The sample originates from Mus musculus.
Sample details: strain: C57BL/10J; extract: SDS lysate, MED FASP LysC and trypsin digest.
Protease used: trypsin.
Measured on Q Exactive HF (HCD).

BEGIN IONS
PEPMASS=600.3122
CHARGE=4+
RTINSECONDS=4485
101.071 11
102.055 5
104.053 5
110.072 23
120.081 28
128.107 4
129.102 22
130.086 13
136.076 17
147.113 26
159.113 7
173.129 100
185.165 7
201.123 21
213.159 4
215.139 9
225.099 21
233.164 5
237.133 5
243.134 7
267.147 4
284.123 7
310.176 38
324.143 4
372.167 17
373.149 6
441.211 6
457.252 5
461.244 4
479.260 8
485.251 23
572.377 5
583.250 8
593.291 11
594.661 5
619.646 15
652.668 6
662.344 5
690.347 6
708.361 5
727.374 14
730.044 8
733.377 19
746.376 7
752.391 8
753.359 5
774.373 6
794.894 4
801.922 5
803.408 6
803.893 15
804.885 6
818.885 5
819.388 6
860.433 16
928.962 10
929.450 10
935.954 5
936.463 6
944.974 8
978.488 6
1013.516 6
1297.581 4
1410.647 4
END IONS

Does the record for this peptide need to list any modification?
None.

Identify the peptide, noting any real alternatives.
{"TVEIVHIDIADRSQVEPADYK": 0.99}

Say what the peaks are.
- 101.071: imm(Q)
- 102.055: imm(E)
- 110.072: imm(H)
- 129.102: y1-H2O
- 130.086: y1-NH3
- 136.076: imm(Y)
- 147.113: y1
- 173.129: a2
- 185.165: int. IV-CO
- 201.123: b2
- 213.159: int. IV
- 215.139: int. EI-CO
- 237.133: int. VH
- 243.134: int. EI
- 284.123: int. PAD
- 310.176: y2
- 479.260: int. EIVH
- 593.291: y5
- 619.646: y16+++
- 652.668: y17+++
- 733.377: y19+++
- 746.376: y13++
- 794.894: y14-H2O++
- 803.893: y14++
- 860.433: y15++
- 928.962: y16++
- 978.488: y17++